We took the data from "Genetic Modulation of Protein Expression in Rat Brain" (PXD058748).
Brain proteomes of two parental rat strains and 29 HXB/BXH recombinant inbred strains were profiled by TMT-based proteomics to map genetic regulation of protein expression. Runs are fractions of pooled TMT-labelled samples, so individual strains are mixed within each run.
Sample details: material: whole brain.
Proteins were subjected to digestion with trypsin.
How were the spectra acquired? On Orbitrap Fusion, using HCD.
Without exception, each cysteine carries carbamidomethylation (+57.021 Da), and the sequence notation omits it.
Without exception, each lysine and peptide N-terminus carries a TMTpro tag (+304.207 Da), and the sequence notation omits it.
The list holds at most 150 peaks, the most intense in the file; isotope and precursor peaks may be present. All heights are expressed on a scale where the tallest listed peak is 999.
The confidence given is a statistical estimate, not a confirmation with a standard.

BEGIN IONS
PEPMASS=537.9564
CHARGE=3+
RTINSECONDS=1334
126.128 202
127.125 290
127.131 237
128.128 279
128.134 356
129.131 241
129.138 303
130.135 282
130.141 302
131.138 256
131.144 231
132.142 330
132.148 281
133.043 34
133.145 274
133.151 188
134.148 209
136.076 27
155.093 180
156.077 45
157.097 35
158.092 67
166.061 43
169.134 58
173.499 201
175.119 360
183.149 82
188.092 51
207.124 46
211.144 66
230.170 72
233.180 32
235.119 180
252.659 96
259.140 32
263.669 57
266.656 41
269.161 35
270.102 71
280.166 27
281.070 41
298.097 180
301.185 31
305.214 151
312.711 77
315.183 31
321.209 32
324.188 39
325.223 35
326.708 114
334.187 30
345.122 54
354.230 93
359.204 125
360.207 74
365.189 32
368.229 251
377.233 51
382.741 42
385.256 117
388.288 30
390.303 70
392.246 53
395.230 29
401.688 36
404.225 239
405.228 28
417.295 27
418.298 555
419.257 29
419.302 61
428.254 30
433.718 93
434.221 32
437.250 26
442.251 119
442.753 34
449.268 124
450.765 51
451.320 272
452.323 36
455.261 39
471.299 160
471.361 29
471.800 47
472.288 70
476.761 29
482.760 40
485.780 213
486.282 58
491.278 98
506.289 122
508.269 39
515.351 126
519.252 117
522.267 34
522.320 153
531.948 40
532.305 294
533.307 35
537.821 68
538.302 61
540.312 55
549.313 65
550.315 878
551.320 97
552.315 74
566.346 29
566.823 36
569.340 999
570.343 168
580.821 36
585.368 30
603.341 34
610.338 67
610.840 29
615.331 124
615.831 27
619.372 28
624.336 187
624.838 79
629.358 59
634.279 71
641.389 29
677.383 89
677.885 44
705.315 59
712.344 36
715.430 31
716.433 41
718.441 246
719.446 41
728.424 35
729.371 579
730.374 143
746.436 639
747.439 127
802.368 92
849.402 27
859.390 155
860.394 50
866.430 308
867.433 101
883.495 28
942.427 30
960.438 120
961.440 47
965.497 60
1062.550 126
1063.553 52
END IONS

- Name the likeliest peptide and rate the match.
  #1 SGTPVHCPSPIR: almost certain

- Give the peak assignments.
  reporter	126.128
reporter	127.125
reporter	127.131
reporter	128.128
reporter	128.134
reporter	129.131
reporter	129.138
reporter	130.135
reporter	130.141
reporter	131.138
reporter	131.144
reporter	132.142
reporter	132.148
imm(C(cam))	133.043
reporter	133.145
reporter	133.151
reporter	134.148
y(1)-NH3	158.092
y(1)	175.119
PI-CO internal	183.149
PI internal	211.144
HC-CO internal	270.102
HC internal	298.097
intact tag	305.214
PVH internal	334.187
CPS internal	345.122
y(6)++	365.189
y(3)-NH3	368.229
y(3)	385.256
b(1)	392.246
PSPI internal	395.230
y(7)++	433.718
y(7)++ isotope	434.221
b(6)++	442.251
b(6)++ isotope	442.753
b(2)	449.268
y(4)-NH3	455.261
y(4)	472.288
b(7)++	522.267
a(3)	522.320
b(3)-H2O	532.305
b(3)-H2O isotope	533.307
b(3)	550.315
b(3) isotope	551.320
y(5)-NH3	552.315
y(5)	569.340
y(5) isotope	570.343
b(4)-H2O	629.358
y(6)-NH3	712.344
a(5)	718.441
a(5) isotope	719.446
b(5)-H2O	728.424
y(6)	729.371
y(6) isotope	730.374
b(5)	746.436
b(5) isotope	747.439
y(7)-NH3	849.402
y(7)	866.430
y(7) isotope	867.433
b(6)	883.495
y(8)	965.497
y(9)	1062.550
y(9) isotope	1063.553

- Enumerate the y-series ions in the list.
  y1, y3, y4, y5, y6, y7, y8 and y9.

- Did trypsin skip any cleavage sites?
  The peptide contains none.

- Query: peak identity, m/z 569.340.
  It is y(5) at m/z 569.340: the last 5 residues (PSPIR), charge 1+.